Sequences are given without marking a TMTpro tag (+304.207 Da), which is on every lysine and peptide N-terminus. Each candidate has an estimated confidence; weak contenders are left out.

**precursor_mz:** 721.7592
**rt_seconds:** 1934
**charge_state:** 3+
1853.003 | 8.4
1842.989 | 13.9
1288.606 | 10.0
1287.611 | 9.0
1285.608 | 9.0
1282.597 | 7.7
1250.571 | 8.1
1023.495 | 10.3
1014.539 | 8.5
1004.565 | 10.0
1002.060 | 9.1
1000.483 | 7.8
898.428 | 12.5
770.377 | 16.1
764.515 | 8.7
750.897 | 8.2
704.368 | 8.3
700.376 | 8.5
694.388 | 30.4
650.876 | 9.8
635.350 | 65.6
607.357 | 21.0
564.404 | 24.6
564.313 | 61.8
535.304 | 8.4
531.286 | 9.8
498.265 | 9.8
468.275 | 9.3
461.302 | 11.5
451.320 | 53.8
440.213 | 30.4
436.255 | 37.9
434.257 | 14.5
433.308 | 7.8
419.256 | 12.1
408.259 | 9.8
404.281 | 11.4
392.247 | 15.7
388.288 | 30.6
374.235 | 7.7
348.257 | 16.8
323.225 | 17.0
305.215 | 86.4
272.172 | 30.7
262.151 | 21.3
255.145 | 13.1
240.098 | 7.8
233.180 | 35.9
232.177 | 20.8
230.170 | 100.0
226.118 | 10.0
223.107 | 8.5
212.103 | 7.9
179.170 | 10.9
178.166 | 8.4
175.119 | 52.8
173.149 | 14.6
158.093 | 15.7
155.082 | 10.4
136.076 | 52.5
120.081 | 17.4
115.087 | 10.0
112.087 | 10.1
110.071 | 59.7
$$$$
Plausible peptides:
- ETSKDTETVLK 90%
Modifications: only the fixed ones
Molecular formula: C76[13C]21H166N16[15N]6O31
Bond coverage: 6 of 10
Protein's organism: Homo sapiens
Neutral mass: 2162.256 Da
Order not fixed by the main ion series: S3-E7
Identified fragments: cleaved tag (305.215); y1-H2O (433.308); b1 (434.257); y1 (451.320); b2 (535.304); y2 (564.404); b7 2+ (700.376); b8 2+ (750.897); y4 (764.515)

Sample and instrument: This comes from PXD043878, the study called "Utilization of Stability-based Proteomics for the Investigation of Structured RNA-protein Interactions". Organism of origin: Homo sapiens. Sample conditions: strain: LNCaP; material: nuclear lysate. The proteins were cleaved with trypsin. Spectra were acquired by HCD fragmentation; the instrument was Orbitrap Exploris 480.